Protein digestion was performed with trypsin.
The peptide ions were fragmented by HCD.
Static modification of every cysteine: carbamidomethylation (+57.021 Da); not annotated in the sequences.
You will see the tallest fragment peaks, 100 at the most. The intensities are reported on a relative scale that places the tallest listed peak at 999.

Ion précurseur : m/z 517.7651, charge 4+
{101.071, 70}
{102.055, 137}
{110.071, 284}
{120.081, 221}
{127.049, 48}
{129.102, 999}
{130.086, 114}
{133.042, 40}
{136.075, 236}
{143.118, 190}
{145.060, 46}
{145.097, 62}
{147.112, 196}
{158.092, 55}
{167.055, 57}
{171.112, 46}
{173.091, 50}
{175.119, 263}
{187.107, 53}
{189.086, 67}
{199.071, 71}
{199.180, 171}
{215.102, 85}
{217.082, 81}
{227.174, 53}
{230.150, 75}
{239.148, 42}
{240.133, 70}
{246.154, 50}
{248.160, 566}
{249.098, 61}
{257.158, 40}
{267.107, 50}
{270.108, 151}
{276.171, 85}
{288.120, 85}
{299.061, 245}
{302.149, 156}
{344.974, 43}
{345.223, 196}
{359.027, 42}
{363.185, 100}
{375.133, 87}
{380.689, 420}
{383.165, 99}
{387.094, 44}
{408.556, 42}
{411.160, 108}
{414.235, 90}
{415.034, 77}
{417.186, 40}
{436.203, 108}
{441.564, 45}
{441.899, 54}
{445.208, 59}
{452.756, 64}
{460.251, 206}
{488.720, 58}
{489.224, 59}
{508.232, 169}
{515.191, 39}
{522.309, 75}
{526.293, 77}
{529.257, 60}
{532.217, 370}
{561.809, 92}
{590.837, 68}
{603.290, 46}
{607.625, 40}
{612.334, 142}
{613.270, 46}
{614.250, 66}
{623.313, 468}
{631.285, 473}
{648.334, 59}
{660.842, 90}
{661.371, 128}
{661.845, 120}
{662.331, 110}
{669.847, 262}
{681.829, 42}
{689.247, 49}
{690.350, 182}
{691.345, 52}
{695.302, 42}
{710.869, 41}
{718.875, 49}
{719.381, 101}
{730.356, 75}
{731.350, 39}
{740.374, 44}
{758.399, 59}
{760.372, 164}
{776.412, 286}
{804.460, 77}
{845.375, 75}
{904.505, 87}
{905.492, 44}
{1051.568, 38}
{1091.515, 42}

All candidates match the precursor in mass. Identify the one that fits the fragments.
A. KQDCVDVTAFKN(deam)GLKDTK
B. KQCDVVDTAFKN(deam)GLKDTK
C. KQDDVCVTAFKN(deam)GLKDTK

Choice B, KQCDVVDTAFKN(deam)GLKDTK. b and y ions matched to peaks: 17 for A, 20 for B and 14 for C.

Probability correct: 0.99
Labelled peaks:
| m/z | ion |
|---|---|
| 147.112 | y1 |
| 248.160 | y2 |
| 363.185 | y3 |
| 776.412 | y7 |
| 904.505 | y8 |
| 452.756 | y8(2+) |
| 1051.568 | y9 |
| 526.293 | y9(2+) |
| 561.809 | y10(2+) |
| 612.334 | y11(2+) |
| 408.556 | y11(3+) |
| 669.847 | y12(2+) |
| 719.381 | y13(2+) |
| 257.158 | b2 |
| 417.186 | b3 |
| 532.217 | b4 |
| 631.285 | b5 |
| 730.356 | b6 |
| 845.375 | b7 |
| 607.625 | b16(3+) |
| 129.102 | y1-H2O |
| 130.086 | y1-NH3 |
| 230.150 | y2-H2O |
| 173.091 | y3-H2O(2+) |
| 758.399 | y7-H2O |
| 660.842 | y12-H2O(2+) |
| 710.869 | y13-NH3(2+) |
| 239.148 | b2-H2O |
| 240.133 | b2-NH3 |
| 120.081 | b2-H2O(2+) |
| 515.191 | b4-NH3 |
| 613.270 | b5-H2O |
| 614.250 | b5-NH3 |
| 603.290 | a5 |
| 270.108 | int(DTA-H2O) |
| 288.120 | int(DTA) |
| 375.133 | int(CDV) |
| 414.235 | int(KN(deam)GL) |
| 101.071 | immonium Q |
| 133.042 | immonium C(cam) |